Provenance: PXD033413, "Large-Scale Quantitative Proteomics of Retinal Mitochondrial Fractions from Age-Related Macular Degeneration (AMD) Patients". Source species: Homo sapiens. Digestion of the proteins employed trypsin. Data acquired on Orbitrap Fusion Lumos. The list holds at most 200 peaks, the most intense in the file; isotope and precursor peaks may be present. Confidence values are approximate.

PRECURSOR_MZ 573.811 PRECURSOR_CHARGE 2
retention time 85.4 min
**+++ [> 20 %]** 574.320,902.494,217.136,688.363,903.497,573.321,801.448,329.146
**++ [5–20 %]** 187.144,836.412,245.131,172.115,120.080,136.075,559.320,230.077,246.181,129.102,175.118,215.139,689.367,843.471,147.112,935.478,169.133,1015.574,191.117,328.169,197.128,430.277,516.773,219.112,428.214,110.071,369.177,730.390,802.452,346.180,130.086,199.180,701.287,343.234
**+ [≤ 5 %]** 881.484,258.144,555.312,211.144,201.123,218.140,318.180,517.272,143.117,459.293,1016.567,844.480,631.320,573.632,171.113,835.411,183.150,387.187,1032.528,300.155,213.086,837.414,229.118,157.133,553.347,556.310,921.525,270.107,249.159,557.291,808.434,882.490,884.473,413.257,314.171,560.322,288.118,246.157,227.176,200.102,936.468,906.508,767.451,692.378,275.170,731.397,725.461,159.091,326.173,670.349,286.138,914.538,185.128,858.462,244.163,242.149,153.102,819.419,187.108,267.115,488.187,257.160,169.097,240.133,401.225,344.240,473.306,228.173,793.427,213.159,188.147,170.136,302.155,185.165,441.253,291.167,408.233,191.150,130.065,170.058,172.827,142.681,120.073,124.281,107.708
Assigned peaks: 175.118 y1, 246.157 y2, 430.277 y4, 559.320 y5, 688.363 y6, 801.448 y7, 401.225 y7^2, 902.494 y8, 1015.574 y9, 245.131 b2, 346.180 b3, 670.349 y6-H2O, 884.473 y8-H2O, 328.169 b3-H2O, 441.253 b4-H2O, 217.136 a2, 318.180 a3, 157.133 int. AL-CO, 185.128 int. AL, 187.144 int. IT-CO, 197.128 int. IT-H2O, 215.139 int. IT, 314.171 int. EAL, 188.147 int. IT-CO isotope, 218.140 a2 isotope, 560.322 y5 isotope, 689.367 y6 isotope, 802.452 y7 isotope, 903.497 y8 isotope
Peptide: MITIEEALAR (0.99)
Modified residues: none | Formula: C49H87N13O16S | Explained intensity: 42% | Backbone bonds with an ion: 8 of 9 | Protein: SAM and SH3 domain-containing protein 1 (SASH1, O94885) | Species: Homo sapiens | Precursor neutral mass: 1145.607 Da